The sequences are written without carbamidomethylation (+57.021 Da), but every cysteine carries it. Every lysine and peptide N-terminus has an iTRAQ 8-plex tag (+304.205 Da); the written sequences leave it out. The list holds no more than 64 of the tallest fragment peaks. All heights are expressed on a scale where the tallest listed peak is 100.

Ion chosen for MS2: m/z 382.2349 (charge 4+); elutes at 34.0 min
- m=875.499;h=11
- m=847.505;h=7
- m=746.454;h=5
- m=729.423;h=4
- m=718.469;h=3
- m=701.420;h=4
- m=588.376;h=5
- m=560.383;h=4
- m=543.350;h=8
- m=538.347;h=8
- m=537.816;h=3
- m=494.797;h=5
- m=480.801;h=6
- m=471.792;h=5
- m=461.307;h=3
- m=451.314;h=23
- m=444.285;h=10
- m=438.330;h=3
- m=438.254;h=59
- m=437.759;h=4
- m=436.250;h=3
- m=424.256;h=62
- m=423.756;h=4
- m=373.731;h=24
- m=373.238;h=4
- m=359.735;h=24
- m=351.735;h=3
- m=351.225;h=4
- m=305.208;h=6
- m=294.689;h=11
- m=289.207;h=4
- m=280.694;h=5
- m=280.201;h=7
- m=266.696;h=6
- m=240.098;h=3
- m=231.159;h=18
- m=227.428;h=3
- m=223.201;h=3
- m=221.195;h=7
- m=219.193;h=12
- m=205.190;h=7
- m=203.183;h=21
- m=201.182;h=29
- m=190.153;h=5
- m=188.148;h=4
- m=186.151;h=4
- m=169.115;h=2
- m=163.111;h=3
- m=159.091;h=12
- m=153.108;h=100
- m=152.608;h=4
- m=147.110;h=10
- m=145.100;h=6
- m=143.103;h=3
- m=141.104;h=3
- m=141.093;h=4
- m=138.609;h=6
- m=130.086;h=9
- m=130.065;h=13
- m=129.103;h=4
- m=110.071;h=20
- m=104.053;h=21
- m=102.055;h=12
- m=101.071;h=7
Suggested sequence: RVWELSK
Reliability: 99%
Monoisotopic mass: 1524.9238 Da
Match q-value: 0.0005
Observed mass: 1524.910 Da
Order not fixed by the main ion series: none
Marked peaks:
- E immonium, 102.055
- W immonium, 159.091
- b1++, 231.159
- b2++, 280.694
- cleaved tag, 305.208
- b3++, 373.731
- b4++, 438.254
- y1, 451.314
- b1, 461.307
- b5++, 494.797
- y2, 538.347
- b2-NH3, 543.350
- b2, 560.383
- a3, 718.469
- b3-NH3, 729.423
- b3, 746.454
- a4, 847.505
- b4, 875.499

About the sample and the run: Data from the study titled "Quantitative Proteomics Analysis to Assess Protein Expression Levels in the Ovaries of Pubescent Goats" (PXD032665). The biological material was derived from Capra hircus. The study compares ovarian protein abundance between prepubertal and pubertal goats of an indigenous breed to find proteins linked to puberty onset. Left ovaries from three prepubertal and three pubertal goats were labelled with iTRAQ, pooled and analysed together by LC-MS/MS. The peptides come from proteins digested with trypsin. Analysis was carried out on Q Exactive HF.